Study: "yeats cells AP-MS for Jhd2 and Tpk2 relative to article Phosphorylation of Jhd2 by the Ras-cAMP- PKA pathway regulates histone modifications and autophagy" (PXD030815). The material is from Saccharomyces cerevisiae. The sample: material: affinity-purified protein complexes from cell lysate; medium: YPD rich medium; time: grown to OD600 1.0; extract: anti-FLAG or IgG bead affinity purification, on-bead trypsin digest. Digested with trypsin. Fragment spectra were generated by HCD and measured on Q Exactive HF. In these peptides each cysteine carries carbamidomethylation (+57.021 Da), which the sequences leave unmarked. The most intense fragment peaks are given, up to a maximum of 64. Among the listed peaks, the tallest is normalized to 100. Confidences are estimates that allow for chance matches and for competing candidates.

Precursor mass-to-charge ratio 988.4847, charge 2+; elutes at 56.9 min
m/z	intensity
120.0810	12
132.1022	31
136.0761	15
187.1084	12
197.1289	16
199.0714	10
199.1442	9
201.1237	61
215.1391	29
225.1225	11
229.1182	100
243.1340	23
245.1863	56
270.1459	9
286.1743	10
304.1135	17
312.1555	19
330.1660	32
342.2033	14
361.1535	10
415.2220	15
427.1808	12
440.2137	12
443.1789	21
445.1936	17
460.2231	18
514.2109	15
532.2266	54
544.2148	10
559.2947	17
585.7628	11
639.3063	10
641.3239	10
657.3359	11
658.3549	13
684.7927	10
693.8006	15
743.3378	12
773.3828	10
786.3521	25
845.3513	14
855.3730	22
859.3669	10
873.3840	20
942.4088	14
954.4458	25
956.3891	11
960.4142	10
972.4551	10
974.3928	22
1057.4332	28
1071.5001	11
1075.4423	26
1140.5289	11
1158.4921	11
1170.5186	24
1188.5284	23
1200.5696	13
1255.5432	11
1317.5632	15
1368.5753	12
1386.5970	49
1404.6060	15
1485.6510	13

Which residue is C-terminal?
Leucine or isoleucine, written L/I.

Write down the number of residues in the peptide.
18 residues in total.

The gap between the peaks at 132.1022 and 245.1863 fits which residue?
Between the peaks lies a gap of 113.0841, matching leucine or isoleucine (L/I), for which the residue mass is 113.0841.

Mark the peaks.
ion	m/z
y1	132.1022
y2	245.1863
b2	229.1182
b3	330.1660
b4	445.1936
b5	532.2266
b8	845.3513
b9	974.3928
b10	1075.4423
b11	1188.5284
b12	1317.5632
b13	1404.6060
b3-H2O	312.1555
b4-H2O	427.1808
b5-H2O	514.2109
b9-H2O	956.3891
b10-H2O	1057.4332
b11-H2O	1170.5186
b13-H2O	1386.5970
b14-H2O	1485.6510
a2	201.1237
int. SV	187.1084
int. LT-H2O	197.1289
int. VV	199.1442
int. LT	215.1391
int. LE-H2O	225.1225
int. LE	243.1340
int. SVV	286.1743
int. TDS	304.1135
int. VEL	342.2033
int. ESVV	415.2220
int. PSEE	443.1789

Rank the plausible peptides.
DLTDSPSEETLESVVELL (very strong)

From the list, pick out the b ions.
b2, b3, b4, b5, b8, b9, b10, b11, b12 and b13.

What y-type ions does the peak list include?
y1 and y2.

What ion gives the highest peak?
The signal at m/z 229.1182 corresponds to b2, namely the first 2 residues (DL), charge 1+.